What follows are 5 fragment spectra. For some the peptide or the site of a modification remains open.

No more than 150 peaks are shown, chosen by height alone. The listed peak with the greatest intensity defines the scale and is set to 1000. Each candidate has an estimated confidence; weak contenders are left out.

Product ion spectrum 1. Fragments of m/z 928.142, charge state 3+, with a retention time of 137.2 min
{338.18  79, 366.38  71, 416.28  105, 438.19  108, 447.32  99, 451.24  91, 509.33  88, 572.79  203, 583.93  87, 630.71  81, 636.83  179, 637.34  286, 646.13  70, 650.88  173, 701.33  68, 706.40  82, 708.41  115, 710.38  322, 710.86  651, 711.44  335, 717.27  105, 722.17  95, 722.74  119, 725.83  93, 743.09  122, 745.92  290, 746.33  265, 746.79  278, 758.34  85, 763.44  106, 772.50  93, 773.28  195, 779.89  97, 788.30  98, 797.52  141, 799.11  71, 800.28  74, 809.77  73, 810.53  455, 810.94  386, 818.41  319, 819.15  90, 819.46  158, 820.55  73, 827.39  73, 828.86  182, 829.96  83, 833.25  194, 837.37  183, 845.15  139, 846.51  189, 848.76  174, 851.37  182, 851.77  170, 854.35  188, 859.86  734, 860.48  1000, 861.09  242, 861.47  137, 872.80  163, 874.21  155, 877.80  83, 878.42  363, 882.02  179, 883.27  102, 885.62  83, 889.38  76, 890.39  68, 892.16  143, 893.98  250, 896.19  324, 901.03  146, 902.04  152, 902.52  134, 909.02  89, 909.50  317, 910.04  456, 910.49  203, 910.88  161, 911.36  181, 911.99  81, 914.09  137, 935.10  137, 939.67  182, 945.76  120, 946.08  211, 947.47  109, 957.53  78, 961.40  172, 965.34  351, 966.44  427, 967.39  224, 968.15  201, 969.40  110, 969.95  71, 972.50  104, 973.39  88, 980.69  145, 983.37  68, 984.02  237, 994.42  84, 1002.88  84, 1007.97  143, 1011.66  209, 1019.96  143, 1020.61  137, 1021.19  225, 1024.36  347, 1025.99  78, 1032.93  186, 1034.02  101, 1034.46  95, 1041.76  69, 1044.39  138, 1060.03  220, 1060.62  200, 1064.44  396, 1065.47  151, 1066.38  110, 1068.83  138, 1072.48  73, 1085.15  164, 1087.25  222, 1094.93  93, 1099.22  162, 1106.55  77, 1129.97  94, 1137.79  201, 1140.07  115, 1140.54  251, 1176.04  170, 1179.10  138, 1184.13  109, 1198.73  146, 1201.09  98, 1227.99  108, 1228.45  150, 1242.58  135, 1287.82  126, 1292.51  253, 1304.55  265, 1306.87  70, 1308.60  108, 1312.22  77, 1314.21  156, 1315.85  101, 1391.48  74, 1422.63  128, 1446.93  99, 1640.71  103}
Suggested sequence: [+304.2071]-SLGISPFHEFAEVVFTAN[+0.9840]DSGPR, 95%
Mods: a TMTpro tag on the N-terminus and deamidation on N18 | Molecular formula: C120[13C]7H189N29[15N]2O39 | Calculated mass: 2781.3935 Da | Explained intensity: 19% | Organism: Bos taurus | Order taken from the database: S1-I4, S5-F7, H8-F10, N18-D19, S20-P22
Peak labels:
- 416.28: y4
- 646.13: y6
- 717.27: y7
- 818.41: y8
- 965.34: y9
- 1064.44: y10
- 1292.51: y12
- 889.38: y16++
- 338.18: b4++
- 710.86: b10++
- 745.92: b11++
- 810.53: b12++
- 859.86: b13++
- 909.50: b14++
- 983.37: b15++
- 1184.13: b19++
- 1304.55: b22++
- 800.28: y8-H2O
- 1065.47: y10 13C

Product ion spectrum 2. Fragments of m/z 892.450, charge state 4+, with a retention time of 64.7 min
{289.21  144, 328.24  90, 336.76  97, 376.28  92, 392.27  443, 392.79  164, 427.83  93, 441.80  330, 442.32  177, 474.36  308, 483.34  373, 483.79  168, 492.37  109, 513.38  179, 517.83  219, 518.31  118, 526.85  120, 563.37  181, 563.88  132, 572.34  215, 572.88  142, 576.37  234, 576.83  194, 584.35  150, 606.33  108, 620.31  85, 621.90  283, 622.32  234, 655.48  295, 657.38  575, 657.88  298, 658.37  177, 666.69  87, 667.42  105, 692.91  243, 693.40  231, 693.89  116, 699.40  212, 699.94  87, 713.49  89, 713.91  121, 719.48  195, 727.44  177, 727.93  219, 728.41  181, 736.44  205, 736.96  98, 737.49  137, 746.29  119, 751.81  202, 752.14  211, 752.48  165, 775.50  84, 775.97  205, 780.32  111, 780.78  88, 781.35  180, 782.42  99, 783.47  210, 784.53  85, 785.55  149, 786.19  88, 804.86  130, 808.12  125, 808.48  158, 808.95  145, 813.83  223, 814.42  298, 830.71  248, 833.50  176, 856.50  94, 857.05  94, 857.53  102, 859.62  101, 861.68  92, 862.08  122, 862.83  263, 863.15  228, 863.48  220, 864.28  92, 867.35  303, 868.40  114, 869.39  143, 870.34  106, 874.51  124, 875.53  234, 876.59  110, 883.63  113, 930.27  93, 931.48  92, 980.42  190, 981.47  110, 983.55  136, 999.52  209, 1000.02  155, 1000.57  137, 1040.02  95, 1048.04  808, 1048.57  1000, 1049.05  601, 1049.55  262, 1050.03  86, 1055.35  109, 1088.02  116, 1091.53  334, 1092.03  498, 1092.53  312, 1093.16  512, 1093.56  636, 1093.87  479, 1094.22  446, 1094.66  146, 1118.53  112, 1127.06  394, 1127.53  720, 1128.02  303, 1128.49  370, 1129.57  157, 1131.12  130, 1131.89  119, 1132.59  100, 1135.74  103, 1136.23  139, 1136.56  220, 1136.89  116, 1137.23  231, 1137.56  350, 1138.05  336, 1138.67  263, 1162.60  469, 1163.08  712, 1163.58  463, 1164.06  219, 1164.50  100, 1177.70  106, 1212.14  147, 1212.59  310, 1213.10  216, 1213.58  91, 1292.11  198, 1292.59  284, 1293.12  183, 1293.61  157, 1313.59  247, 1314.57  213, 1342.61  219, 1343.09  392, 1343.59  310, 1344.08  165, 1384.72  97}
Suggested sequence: [+304.2071]-AHAAQVTC[+57.0215]VAASPHK[+304.2071]DSVFLSC[+57.0215]SEDNR picked at isotope +1, 50%; [+304.2071]-AHAAQVTC[+57.0215]VAASPHK[+304.2071]DSVFLSC[+57.0215]SEDN[+0.9840]R, 15%
Peak labels for the leading candidate:
- 289.21: y2
- 620.31: y5
- 780.32: y6
- 867.35: y7
- 980.42: y8
- 1127.53: y9
- 1313.59: y11
- 999.52: y14++
- 1048.04: y15++
- 1092.03: y16++
- 1162.60: y18++
- 1212.59: y19++
- 1292.11: y20++
- 1343.09: y21++
- 376.28: b1
- 513.38: b2
- 584.35: b3
- 655.48: b4
- 783.47: b5
- 392.27: b5++
- 441.80: b6++
- 983.55: b7
- 1384.72: b11
- 1093.56: b25+++
- 657.38: b10++ or y11++
- 1127.06: y17++ or b16++
- 784.53: b5 13C
- 868.40: y7 13C
- 981.47: y8 13C
- 1314.57: y11 13C

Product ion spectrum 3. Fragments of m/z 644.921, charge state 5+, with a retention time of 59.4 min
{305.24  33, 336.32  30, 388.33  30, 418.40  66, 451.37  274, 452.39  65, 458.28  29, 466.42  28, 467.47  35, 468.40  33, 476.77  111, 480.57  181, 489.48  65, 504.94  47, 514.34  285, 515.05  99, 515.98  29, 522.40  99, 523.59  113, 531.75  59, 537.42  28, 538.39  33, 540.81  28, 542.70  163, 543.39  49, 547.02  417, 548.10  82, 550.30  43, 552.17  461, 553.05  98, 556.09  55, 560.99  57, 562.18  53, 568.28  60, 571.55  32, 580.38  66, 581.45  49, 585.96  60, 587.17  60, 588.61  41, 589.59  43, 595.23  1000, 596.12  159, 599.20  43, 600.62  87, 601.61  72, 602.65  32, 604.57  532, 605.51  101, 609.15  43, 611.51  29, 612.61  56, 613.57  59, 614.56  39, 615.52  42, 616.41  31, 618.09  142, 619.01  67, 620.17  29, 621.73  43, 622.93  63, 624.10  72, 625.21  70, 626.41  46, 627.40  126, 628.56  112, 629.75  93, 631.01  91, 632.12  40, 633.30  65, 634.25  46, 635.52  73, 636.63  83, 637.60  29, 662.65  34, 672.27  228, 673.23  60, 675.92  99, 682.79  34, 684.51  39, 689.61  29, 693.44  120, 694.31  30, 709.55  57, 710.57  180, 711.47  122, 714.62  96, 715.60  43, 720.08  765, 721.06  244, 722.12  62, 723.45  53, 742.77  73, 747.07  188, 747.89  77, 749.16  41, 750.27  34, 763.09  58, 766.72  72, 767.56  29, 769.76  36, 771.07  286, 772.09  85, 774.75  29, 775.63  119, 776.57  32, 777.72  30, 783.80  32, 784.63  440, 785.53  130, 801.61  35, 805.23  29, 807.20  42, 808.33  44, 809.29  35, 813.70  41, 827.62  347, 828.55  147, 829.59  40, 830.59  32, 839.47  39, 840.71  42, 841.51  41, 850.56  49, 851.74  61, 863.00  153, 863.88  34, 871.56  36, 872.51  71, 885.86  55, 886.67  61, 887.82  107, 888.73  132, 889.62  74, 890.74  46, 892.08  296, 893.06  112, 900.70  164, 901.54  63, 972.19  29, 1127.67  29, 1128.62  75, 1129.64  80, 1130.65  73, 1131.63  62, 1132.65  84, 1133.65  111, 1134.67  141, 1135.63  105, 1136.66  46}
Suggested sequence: VHK[+304.2071]EC[+57.0215]C[+57.0215]HGDLLEC[+57.0215]ADDRADLAK[+304.2071], 99%
Mods: a TMTpro tag on K3, carbamidomethylation on C5, carbamidomethylation on C6, carbamidomethylation on C13 and a TMTpro tag on K22 | Molecular formula: C121[13C]14H220N36[15N]4O44S3 | Calculated mass: 3219.5720 Da | Explained intensity: 41% | Organism: Bos taurus | Order taken from the database: V1-D9, C13-A14, D16-D19
Peak labels:
- 451.37: y1
- 522.40: y2
- 635.52: y3
- 547.02: y7++
- 604.57: y8++
- 720.08: y10++
- 784.63: y11++
- 523.59: y11+++
- 714.62: b9++
- 771.07: b10++
- 827.62: b11++
- 552.17: b11+++
- 892.08: b12++
- 595.23: b12+++
- 672.27: b14+++
- 710.57: b15+++
- 863.00: b19+++
- 900.70: b20+++
- 452.39: y1 13C

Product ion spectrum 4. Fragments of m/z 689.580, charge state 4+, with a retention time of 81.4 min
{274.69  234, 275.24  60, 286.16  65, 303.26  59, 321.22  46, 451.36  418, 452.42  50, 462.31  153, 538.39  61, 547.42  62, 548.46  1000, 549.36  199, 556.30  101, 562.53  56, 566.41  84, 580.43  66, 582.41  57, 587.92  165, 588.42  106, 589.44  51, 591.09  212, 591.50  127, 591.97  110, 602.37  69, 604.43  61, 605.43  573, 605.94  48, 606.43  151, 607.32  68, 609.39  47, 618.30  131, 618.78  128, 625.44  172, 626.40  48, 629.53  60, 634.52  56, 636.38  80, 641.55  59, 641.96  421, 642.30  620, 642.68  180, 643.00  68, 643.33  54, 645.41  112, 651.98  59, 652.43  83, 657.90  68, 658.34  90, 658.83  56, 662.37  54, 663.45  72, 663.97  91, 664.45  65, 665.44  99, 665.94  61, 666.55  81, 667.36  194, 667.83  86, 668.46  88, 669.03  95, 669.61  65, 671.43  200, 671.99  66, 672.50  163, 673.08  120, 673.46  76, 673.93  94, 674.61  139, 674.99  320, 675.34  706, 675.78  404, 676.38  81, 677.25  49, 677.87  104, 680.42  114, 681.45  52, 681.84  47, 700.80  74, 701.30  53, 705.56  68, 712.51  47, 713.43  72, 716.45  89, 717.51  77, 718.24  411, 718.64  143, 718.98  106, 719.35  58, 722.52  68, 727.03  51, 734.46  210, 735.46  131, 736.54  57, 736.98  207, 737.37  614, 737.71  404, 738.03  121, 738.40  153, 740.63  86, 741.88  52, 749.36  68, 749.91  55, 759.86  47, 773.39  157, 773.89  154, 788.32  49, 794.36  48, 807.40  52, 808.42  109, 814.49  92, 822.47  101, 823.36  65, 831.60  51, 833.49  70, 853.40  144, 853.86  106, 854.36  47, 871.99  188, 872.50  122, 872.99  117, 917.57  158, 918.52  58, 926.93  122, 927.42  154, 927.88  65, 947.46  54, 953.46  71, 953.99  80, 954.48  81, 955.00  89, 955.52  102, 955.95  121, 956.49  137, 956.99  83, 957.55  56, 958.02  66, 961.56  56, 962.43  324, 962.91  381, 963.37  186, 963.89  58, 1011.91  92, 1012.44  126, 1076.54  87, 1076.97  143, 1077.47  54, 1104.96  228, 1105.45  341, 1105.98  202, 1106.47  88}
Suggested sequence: unidentified

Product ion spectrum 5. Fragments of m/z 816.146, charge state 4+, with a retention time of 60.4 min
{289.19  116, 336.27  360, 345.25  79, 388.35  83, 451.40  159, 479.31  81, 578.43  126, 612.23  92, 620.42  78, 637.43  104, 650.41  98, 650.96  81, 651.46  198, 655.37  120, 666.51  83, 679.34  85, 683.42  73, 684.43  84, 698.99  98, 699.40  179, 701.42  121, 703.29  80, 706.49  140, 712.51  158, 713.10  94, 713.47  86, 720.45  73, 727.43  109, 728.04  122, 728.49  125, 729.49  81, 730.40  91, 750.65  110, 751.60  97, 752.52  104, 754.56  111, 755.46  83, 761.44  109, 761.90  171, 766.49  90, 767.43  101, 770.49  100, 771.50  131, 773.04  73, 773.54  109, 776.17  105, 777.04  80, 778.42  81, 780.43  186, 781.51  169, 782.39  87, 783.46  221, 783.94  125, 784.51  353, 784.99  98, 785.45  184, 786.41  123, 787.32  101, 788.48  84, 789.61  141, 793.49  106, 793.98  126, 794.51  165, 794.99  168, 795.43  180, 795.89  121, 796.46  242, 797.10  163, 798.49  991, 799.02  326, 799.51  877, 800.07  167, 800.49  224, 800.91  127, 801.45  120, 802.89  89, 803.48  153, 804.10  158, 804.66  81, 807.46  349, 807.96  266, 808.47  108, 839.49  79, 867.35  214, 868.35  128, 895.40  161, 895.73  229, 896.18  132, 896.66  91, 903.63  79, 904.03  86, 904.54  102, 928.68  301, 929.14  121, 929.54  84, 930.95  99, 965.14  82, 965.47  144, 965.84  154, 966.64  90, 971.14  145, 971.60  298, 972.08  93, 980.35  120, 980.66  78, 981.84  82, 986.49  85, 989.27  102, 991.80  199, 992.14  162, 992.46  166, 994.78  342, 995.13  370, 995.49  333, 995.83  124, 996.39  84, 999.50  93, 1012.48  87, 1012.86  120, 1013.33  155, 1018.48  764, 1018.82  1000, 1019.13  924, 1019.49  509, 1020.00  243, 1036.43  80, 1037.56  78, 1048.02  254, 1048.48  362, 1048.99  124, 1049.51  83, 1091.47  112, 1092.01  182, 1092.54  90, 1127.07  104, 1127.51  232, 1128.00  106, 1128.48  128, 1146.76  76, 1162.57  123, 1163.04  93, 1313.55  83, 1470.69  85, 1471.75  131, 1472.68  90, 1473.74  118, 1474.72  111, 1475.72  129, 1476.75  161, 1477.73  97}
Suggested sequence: AHAAQVTC[+57.0215]VAASPHK[+304.2071]DSVFLSC[+57.0215]SEDNR, 99%
Mods: carbamidomethylation on C8, a TMTpro tag on K15 and carbamidomethylation on C22 | Molecular formula: C130[13C]7H218N40[15N]2O46S2 | Calculated mass: 3260.5627 Da | Explained intensity: 16% | Organism: Homo sapiens | Order taken from the database: A1-A3, A4-Q5, A11-S12, K15-D16, S23-D25, N26-R27
Peak labels:
- 289.19: y2
- 620.42: y5
- 780.43: y6
- 867.35: y7
- 980.35: y8
- 1127.51: y9
- 1313.55: y11
- 930.95: y13++
- 999.50: y14++
- 1048.48: y15++
- 1127.07: y17++
- 1162.57: y18++
- 928.68: y22+++
- 995.13: y24+++
- 479.31: b5
- 578.43: b6
- 679.34: b7
- 839.49: b8
- 701.42: b14++
- 1018.48: b17++
- 868.35: y7 13C

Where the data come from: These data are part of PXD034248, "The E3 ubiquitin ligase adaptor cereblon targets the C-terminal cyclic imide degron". Sample: Homo sapiens. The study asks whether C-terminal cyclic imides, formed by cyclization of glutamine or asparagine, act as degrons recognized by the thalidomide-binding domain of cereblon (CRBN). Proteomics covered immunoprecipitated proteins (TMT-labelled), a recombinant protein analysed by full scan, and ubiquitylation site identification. Protease: trypsin. MS2 fragmentation method: CID. Low-resolution MS/MS; allow 0.5 m/z on fragment masses.